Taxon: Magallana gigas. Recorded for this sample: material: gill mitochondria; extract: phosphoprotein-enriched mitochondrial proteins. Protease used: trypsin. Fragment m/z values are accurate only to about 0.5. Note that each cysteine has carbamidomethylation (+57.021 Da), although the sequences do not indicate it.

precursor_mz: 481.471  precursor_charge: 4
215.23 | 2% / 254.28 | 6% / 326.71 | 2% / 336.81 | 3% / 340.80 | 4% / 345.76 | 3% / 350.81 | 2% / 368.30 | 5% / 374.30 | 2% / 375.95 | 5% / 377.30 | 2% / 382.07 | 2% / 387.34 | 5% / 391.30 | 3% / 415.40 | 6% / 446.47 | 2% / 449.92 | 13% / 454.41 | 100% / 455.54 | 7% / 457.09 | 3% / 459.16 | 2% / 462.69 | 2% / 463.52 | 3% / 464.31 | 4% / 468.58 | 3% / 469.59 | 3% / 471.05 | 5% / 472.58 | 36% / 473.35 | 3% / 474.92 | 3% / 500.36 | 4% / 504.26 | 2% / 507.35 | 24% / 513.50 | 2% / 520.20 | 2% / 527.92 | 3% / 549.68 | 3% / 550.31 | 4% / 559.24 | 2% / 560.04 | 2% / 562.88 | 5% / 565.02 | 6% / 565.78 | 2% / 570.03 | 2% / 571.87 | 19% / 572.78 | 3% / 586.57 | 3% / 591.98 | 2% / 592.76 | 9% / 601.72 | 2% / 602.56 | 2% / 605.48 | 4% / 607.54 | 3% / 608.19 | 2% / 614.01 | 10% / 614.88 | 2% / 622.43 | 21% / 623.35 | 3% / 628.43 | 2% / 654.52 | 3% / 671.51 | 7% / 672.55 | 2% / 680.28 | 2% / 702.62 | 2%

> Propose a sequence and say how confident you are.
FKDECTEDYLDFGRK [99%]

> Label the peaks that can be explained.
449.92 [y7 2+]; 507.35 [y4]; 520.20 [b4]; 571.87 [y9 2+]; 592.76 [y14 3+]; 622.43 [y5 or y10 2+]

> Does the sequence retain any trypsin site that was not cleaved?
Cleavage was missed after K2 and R14, for a total of 2.

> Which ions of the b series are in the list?
b4.

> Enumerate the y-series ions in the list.
y4, y7, y9 and y14.